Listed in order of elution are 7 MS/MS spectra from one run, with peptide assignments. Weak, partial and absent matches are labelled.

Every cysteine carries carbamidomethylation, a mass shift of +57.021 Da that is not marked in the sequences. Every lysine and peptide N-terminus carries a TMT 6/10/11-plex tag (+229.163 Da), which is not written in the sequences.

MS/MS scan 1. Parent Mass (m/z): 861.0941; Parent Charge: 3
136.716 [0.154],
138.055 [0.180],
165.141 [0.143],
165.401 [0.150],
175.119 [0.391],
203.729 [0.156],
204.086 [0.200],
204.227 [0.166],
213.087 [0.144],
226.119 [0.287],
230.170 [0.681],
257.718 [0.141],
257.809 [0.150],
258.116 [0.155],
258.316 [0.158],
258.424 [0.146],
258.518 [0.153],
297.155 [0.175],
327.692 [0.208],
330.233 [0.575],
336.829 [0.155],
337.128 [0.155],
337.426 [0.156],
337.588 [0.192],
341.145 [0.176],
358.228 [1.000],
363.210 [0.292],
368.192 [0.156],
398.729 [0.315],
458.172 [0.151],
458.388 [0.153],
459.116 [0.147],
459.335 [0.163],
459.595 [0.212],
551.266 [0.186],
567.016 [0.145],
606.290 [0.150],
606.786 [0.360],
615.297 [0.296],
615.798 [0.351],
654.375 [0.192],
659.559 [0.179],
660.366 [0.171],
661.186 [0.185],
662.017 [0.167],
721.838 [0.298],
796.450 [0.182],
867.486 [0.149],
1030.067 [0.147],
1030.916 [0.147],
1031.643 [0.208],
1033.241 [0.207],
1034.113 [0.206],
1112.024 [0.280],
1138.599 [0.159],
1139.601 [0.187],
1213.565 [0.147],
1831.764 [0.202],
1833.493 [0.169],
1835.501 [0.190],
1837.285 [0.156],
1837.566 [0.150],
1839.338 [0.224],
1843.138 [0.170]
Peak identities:
* 175.119 = y1 +R
* 551.266 = y9(2+)
* 615.297 = y10(2+) +Q
* 358.228 = b1 +Q
* 654.375 = b4 +PQA
* 796.450 = b6 +AA
* 867.486 = b7 +A
* 1138.599 = b10 +AAE
* 606.290 = y10-H2O(2+)
* 606.786 = y10-NH3(2+)
* 330.233 = a1
* 297.155 = internal PQA
* 341.145 = internal PDQ
* 368.192 = internal PQAA
* 230.170 = whole tag
* 615.798 = y10(2+)+i
* 1139.601 = b10+i
Top candidate: QPQAAAAAAEPDQPQGEETRER isolated at M+2 [90%]
Mods: only the fixed ones

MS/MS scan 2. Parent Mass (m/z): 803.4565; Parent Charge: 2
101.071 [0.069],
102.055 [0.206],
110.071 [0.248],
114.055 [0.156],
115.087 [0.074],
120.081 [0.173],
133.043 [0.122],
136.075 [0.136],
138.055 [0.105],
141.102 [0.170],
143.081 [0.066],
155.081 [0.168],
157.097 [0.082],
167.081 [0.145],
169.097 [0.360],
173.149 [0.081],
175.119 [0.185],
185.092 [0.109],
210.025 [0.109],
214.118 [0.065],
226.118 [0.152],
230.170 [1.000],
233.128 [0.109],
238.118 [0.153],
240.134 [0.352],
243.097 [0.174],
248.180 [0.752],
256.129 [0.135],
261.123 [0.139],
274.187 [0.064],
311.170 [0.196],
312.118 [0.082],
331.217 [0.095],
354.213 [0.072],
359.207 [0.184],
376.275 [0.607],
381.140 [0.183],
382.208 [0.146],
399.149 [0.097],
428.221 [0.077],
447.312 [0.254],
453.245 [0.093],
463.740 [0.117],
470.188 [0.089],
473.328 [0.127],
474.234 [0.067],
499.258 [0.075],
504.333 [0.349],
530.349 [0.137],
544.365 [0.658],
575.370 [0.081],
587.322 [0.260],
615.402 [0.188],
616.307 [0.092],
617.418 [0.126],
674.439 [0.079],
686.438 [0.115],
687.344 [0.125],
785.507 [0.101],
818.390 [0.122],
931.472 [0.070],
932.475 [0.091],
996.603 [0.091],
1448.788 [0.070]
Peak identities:
* 376.275 = y1 +K
* 447.312 = y2 +A
* 575.370 = y3 +Q
* 674.439 = y4 +V
* 587.322 = b3 +EID
* 818.390 = b5 +AC
* 931.472 = b6 +I
* 331.217 = a1
* 101.071 = Q immonium
* 102.055 = E immonium
* 133.043 = C(cam) immonium
* 230.170 = whole tag
* 932.475 = b6+i
Top candidate: EIDACIVQAK isolated at M+1 [99%]
Mods: only the fixed ones

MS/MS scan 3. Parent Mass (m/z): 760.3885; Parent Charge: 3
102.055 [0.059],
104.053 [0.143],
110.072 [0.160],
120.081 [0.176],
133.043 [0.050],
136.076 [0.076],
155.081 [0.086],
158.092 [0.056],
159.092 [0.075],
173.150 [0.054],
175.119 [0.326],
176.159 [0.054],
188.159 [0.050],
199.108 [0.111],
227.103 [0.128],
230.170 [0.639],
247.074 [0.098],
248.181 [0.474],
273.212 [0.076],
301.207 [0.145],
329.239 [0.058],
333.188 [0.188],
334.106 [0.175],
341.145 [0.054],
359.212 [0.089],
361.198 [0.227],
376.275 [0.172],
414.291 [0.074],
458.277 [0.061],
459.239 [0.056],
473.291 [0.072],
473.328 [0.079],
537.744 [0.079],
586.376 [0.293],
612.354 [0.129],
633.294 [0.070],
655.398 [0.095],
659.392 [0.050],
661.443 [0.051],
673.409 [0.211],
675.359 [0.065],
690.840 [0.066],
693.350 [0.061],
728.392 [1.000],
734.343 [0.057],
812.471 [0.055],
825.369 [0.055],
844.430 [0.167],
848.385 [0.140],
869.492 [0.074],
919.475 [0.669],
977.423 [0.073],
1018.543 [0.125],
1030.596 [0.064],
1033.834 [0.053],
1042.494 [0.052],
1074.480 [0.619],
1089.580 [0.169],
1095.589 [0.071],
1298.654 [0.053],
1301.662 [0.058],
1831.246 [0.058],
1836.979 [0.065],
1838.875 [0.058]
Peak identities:
* 175.119 = y1 +R
* 333.188 = y3 +SA
* 633.294 = y6 +GQD
* 734.343 = y7 +T
* 848.385 = y8 +N
* 977.423 = y9 +E
* 1074.480 = y10 +P
* 537.744 = y10(2+)
* 158.092 = y1-NH3
* 102.055 = E immonium
* 104.053 = M immonium
* 230.170 = whole tag
Top candidate: LSGISMDVAVPENTGQDSAR isolated at M+3 [90%]
Mods: only the fixed ones

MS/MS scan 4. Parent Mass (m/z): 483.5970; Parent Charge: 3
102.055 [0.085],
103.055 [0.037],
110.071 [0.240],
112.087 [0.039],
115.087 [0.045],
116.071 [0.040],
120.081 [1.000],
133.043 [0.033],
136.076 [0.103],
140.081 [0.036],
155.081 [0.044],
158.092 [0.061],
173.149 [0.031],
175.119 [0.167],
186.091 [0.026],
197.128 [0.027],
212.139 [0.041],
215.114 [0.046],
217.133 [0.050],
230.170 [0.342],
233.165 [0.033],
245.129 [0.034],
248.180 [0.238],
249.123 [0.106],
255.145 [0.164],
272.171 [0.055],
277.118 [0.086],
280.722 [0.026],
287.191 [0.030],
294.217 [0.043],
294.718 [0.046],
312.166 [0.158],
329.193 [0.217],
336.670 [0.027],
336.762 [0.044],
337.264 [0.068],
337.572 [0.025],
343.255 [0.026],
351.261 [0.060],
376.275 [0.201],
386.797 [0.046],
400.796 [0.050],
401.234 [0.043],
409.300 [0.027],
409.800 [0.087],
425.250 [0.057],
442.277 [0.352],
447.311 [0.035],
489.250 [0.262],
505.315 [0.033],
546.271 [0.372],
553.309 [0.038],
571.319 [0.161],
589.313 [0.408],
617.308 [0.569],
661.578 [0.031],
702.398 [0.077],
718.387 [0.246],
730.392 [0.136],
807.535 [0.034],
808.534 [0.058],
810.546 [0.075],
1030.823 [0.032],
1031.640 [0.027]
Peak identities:
* 175.119 = y1 +R
* 272.171 = y2 +P
* 329.193 = y3 +G
* 442.277 = y4 +L
* 571.319 = y5 +E
* 718.387 = y6 +F
* 287.191 = b1 +G
* 489.250 = b3 +SD
* 546.271 = b4 +G
* 617.308 = b5 +A
* 730.392 = b6 +I
* 158.092 = y1-NH3
* 255.145 = y2-NH3
* 312.166 = y3-NH3
* 425.250 = y4-NH3
* 553.309 = y5-H2O
* 589.313 = a5
* 702.398 = a6
* 155.081 = internal GP
* 249.123 = internal FE-CO
* 277.118 = internal FE
* 102.055 = E immonium
* 112.087 = R-NH3 immonium
* 120.081 = F immonium
* 230.170 = whole tag
Top candidate: GSDGAIFELGPR isolated at M+1 [99%]
Mods: only the fixed ones

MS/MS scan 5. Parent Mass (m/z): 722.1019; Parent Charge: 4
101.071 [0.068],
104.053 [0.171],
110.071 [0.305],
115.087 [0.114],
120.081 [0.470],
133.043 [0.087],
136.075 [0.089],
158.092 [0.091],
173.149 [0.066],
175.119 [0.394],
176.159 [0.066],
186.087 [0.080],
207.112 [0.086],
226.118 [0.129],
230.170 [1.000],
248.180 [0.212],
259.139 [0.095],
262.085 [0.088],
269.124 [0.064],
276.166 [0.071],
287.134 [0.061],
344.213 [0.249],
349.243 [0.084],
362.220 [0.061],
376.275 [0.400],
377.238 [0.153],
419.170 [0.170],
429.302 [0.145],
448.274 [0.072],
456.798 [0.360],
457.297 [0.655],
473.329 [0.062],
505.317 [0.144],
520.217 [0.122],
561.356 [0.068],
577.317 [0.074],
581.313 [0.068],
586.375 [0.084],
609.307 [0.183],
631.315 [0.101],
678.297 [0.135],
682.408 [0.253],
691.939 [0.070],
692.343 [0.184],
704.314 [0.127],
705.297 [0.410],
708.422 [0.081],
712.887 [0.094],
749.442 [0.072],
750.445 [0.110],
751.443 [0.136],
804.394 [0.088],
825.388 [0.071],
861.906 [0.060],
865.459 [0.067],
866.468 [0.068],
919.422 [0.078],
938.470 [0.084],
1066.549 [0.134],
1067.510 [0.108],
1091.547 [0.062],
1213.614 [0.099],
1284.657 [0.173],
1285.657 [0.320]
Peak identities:
* 175.119 = y1 +R
* 865.459 = y7
* 1091.547 = y9 +PE
* 344.213 = b1 +N
* 457.297 = b2 +I
* 682.408 = b4 +PQ
* 158.092 = y1-NH3
* 429.302 = a2
* 101.071 = Q immonium
* 104.053 = M immonium
* 120.081 = F immonium
* 230.170 = whole tag
* 866.468 = y7+i
Top candidate: NIPQMSFDDTEREPEQTFSLNR isolated at M+2 [80%]

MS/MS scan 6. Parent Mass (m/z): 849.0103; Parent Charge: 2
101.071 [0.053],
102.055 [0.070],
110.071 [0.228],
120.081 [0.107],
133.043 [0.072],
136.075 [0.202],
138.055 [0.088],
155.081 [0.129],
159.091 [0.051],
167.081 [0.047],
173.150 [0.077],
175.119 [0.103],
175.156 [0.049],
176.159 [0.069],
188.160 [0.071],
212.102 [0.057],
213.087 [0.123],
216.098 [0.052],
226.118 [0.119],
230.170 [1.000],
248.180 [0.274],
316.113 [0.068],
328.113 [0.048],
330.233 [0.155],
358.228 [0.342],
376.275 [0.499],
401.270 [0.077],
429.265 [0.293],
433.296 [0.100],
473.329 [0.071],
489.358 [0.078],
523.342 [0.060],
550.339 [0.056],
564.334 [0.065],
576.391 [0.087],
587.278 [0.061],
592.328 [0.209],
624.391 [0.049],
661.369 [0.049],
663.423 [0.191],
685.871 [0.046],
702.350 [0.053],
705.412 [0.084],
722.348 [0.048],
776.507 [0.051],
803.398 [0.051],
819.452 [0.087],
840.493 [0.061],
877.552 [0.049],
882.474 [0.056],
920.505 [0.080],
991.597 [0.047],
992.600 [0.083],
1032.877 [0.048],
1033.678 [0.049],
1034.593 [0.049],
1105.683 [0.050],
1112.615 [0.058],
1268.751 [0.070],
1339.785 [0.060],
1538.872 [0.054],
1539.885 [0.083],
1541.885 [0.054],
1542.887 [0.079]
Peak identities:
* 376.275 = y1 +K
* 489.358 = y2 +L
* 576.391 = y3 +S
* 663.423 = y4 +S
* 776.507 = y5 +I
* 877.552 = y6 +T
* 991.597 = y7 +N
* 358.228 = b1 +Q
* 429.265 = b2 +A
* 592.328 = b3 +Y
* 705.412 = b4 +L
* 819.452 = b5 +N
* 920.505 = b6 +T
* 330.233 = a1
* 401.270 = a2
* 564.334 = a3
* 101.071 = Q immonium
* 136.075 = Y immonium
* 230.170 = whole tag
* 992.600 = y7+i
Top candidate: QAYLNTISSLK isolated at M+1 [99%]
Mods: only the fixed ones

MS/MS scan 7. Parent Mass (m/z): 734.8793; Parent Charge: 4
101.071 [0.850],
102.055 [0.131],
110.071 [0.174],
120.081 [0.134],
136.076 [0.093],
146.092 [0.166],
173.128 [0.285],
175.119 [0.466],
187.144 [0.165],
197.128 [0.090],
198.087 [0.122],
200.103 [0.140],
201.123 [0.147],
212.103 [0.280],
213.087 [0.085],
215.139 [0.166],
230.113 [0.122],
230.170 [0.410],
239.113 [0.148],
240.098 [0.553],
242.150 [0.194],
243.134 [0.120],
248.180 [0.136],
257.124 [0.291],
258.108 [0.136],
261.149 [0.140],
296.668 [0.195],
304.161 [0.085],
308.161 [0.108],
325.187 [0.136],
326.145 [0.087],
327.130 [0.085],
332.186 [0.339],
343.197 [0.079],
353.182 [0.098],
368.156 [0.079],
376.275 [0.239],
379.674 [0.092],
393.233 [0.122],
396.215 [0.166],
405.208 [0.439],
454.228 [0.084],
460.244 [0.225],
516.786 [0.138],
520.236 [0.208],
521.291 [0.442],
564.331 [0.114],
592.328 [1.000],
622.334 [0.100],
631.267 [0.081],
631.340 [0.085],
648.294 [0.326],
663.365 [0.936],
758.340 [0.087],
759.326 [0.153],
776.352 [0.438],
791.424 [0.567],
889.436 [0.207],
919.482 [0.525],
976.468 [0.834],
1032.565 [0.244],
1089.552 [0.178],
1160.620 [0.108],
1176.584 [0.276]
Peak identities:
* 175.119 = y1 +R
* 304.161 = y2 +E
* 405.208 = y3 +T
* 520.236 = y4 +D
* 648.294 = y5 +Q
* 776.352 = y6 +Q
* 889.436 = y7 +L
* 976.468 = y8 +S
* 1089.552 = y9 +I
* 1176.584 = y10 +S
* 393.233 = b1 +Y
* 521.291 = b2 +Q
* 592.328 = b3 +A
* 663.365 = b4 +A
* 791.424 = b5 +Q
* 919.482 = b6 +Q
* 1032.565 = b7 +L
* 1160.620 = b8 +Q
* 631.267 = y5-NH3
* 758.340 = y6-H2O
* 759.326 = y6-NH3
* 379.674 = y6-H2O(2+)
* 564.331 = a3
* 173.128 = internal SI-CO
* 187.144 = internal TL-CO
* 197.128 = internal TL-H2O
* 200.103 = internal QA
* 201.123 = internal SI
* 212.103 = internal QT-H2O
* 215.139 = internal TL
* 230.113 = internal QT
* 240.098 = internal EQ-H2O
* 242.150 = internal QL
* 243.134 = internal LE
* 257.124 = internal QQ
* 258.108 = internal EQ
* 325.187 = internal LQT-H2O
* 343.197 = internal LQT
* 101.071 = Q immonium
* 102.055 = E immonium
* 136.076 = Y immonium
* 230.170 = whole tag
Top candidate: YQAAQQLQTLEQQSISLQQDTER isolated at M+1 [98%]
Mods: only the fixed ones

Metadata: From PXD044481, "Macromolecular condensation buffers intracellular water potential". Sampled organism(s): Mus musculus. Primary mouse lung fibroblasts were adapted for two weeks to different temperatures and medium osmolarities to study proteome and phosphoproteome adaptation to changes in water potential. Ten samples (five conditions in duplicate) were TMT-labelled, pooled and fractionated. Sample details: material: primary lung fibroblasts; tmt channels: control, hypoosmotic, hyperosmotic, low temperature, high temperature (duplicates) mixed in one run. Proteolysis was carried out with trypsin. For these measurements the instrument was Q Exactive and fragmentation was done by HCD.